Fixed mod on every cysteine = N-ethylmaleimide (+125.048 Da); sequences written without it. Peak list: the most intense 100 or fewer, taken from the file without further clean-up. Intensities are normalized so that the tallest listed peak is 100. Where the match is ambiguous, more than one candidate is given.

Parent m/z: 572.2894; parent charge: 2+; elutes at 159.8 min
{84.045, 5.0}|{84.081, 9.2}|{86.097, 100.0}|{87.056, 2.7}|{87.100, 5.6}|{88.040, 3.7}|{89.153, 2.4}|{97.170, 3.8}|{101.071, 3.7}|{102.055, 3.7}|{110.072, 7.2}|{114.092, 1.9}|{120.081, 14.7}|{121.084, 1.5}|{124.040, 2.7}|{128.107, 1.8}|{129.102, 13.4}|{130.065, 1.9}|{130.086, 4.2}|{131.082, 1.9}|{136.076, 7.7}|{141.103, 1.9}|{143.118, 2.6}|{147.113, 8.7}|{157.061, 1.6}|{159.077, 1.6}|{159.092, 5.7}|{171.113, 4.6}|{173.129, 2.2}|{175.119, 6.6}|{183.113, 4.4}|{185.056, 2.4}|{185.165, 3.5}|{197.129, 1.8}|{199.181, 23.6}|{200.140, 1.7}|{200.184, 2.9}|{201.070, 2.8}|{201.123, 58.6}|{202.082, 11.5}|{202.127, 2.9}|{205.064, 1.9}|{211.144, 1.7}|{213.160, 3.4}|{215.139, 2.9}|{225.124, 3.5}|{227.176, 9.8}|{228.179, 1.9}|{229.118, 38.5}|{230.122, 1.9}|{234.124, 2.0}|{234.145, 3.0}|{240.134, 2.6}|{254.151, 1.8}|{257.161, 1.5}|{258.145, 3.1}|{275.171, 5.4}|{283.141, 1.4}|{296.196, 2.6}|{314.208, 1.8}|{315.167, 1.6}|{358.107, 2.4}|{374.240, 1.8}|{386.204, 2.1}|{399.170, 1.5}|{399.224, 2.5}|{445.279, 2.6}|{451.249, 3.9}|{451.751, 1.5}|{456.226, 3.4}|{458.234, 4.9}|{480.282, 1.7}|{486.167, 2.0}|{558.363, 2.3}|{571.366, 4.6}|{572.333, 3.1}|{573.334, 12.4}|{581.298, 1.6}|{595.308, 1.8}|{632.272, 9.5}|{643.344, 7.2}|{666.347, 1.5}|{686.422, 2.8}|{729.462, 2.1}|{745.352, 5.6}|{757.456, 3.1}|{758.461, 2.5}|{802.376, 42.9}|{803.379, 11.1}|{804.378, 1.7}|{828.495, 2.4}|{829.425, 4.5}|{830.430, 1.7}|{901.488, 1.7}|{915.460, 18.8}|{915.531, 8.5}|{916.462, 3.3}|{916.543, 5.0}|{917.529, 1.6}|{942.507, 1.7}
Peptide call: DLLGLCEQK
Match confidence: 99%
Monoisotopic mass: 1142.5642 Da
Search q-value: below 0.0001
Taxon: Drosophila melanogaster
Neutral mass: 1142.564 Da
Order taken from the database: D1-L2, C6-E7
Ions assigned: 84.045 -> immonium E-H2O | 84.081 -> immonium K-NH3 | 86.097 -> immonium L/I | 87.100 -> immonium L/I M+1 | 88.040 -> a1 | 101.071 -> immonium Q | 102.055 -> immonium E | 129.102 -> y1-H2O | 130.086 -> y1-NH3 | 143.118 -> internal LG-CO | 147.113 -> y1 | 171.113 -> internal LG | 199.181 -> internal LL-CO | 200.184 -> internal LL-CO M+1 | 201.123 -> a2 | 202.127 -> a2 M+1 | 227.176 -> internal LL | 228.179 -> internal LL M+1 | 229.118 -> b2 | 230.122 -> b2 M+1 | 257.161 -> y2-H2O | 258.145 -> y2-NH3 | 275.171 -> y2 | 314.208 -> a3 | 358.107 -> internal CE | 386.204 -> y3-H2O | 399.170 -> internal GLC | 399.224 -> b4 | 458.234 -> y7 2+ | 486.167 -> internal CEQ | 632.272 -> y4 | 745.352 -> y5 | 802.376 -> y6 | 803.379 -> y6 M+1 | 804.378 -> y6 M+2 | 915.460 -> y7 | 916.462 -> y7 M+1

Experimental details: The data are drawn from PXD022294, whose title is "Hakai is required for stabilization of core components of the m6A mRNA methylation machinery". Sample source (organism): Drosophila melanogaster. Conditions of this sample: strain: S2R+; material: cells; genotype: control knockdown (lacZ dsRNA). Enzyme used for proteolysis: trypsin. Recorded with HCD fragmentation (instrument: Q Exactive Plus).